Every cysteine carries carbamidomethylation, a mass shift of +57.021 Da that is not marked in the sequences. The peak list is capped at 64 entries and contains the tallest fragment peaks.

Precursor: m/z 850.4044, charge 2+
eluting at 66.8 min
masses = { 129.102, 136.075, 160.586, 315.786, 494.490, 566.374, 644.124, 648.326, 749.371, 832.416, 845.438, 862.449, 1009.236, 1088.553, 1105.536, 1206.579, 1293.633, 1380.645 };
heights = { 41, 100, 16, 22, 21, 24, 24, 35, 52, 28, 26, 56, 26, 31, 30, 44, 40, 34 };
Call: GVYSSTNELTTDSTPK [0.90]
PTMs: none
Chemical formula: C71H114N18O30
Calculated mass: 1698.7948 Da
Precursor mass error: -0.3 ppm
Backbone bonds with an ion: 7 of 15
Protein's organism: Homo sapiens
Neutral mass: 1698.794 Da
Matched peaks:
a2+ 129.102
Y immonium 136.075
y6+ 648.326
y7+ 749.371
y8-NH3+ 845.438
y8+ 862.449
y10+ 1105.536
y11+ 1206.579
y12+ 1293.633
y13+ 1380.645

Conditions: Organism: Homo sapiens. Sample details: strain: HEK293T; material: cells; genotype: 3x-FLAG empty vector; treatment: anti-FLAG pull-down; extract: anti-FLAG immunoprecipitation. The enzyme used for digestion was trypsin. Tandem mass spectra were obtained on Orbitrap Fusion by means of HCD fragmentation.